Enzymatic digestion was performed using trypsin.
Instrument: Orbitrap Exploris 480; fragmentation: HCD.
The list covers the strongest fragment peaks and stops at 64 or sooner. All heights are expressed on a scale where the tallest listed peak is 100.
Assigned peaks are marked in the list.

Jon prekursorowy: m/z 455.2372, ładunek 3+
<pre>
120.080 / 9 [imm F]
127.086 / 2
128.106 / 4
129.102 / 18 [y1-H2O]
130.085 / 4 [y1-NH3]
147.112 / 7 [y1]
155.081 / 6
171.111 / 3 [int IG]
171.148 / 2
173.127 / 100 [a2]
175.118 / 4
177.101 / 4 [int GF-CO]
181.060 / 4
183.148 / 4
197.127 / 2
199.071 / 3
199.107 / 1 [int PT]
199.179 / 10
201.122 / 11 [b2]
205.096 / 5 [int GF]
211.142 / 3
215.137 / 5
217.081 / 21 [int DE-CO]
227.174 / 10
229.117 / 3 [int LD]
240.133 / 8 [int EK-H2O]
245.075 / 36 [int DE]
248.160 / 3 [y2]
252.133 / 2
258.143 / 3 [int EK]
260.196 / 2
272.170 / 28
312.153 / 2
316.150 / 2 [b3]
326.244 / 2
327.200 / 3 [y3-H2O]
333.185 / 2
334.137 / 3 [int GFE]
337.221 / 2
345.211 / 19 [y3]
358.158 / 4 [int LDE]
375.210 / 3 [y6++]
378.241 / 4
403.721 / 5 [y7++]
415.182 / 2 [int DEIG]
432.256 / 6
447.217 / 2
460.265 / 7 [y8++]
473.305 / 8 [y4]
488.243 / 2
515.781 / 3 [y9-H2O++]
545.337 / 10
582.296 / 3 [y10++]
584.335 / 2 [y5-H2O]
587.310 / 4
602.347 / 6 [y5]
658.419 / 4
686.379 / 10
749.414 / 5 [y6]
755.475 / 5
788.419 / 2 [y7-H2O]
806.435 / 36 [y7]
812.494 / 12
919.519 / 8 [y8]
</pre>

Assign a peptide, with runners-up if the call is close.
  SLDEIGFEKPTK: confident, 99%

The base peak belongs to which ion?
At m/z 173.127 the ion is a2, which denotes the first 2 residues (SL), charge 1+, minus CO.

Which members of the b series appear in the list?
b2 and b3.

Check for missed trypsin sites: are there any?
No missed cleavages.

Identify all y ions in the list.
y1, y2, y3, y4, y5, y6, y7, y8 and y10.